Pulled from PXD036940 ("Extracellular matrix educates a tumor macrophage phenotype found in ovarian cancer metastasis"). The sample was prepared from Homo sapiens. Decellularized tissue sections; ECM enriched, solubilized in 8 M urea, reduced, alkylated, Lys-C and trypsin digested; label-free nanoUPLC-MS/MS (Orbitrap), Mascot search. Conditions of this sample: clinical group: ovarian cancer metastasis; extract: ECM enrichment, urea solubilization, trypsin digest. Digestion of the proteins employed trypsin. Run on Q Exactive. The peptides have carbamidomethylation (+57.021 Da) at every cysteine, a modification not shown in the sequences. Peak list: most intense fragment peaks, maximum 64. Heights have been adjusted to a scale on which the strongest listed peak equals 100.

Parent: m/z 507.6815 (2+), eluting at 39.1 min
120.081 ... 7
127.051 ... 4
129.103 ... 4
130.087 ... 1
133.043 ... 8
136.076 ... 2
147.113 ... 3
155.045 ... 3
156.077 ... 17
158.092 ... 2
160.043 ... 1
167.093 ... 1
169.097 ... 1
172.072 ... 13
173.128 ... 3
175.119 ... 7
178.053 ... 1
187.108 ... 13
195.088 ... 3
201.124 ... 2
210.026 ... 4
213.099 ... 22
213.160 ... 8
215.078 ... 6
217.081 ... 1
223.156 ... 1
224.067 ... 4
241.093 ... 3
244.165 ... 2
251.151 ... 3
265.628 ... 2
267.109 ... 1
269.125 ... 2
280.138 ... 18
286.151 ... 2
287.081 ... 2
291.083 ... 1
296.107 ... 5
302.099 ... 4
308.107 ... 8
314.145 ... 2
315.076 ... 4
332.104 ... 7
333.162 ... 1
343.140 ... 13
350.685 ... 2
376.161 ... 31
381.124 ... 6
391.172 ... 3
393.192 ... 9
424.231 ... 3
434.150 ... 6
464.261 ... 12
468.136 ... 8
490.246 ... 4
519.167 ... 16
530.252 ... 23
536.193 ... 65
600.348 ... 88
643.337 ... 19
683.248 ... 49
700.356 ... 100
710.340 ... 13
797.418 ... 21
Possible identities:
1. GNCFCYGH [99%]
Elemental formula: C42H55N13O13S2
Calculated mass: 1013.3484 Da
Peptide ends: one end was not made by the enzyme
Order not shown by the fragments: G1-N2
Fragment assignments:
120.081  imm(F)
133.043  imm(C(cam))
136.076  imm(Y)
155.045  b2-17
156.077  y1
172.072  b2
195.088  y2-18
213.099  y2
315.076  b3-17
332.104  b3
376.161  y3
381.124  internal CYG
468.136  internal CFC
536.193  y4